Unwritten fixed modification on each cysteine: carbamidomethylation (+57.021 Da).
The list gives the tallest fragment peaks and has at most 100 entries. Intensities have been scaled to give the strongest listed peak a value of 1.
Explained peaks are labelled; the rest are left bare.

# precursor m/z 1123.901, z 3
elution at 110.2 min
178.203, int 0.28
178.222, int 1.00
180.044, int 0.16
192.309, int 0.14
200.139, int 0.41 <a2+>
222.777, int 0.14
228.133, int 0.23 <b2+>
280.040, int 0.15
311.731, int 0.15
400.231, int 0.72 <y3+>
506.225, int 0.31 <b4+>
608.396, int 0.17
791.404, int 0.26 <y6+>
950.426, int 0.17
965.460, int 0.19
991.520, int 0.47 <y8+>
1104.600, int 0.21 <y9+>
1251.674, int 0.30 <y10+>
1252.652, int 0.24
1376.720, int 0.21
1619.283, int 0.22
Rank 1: NLYDIGEQLDSEDLASLK[GG]FLSLDYIPQR, 90%
Calculated monoisotopic mass: 3368.6776 Da; Share of listed intensity explained: 48%; Cleavages seen: 7 of 27; Protein match: Caspase-8 (CASP8, Q14790); Protein positions: 6-33; Order not fixed by the main ion series: N1-L2, Y3-D4, I5-K18, S21-L22, D23-I25, P26-R28

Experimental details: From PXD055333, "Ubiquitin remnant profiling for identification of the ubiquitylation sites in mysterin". The specimen is from Homo sapiens. Sample details: strain: HEK293T; material: cells; genotype: mysterin RING finger mutant (H4014N) overexpression; extract: K-ε-GG ubiquitin remnant peptide enrichment. For digestion, trypsin was used. Instrument: Orbitrap Fusion Lumos, HCD.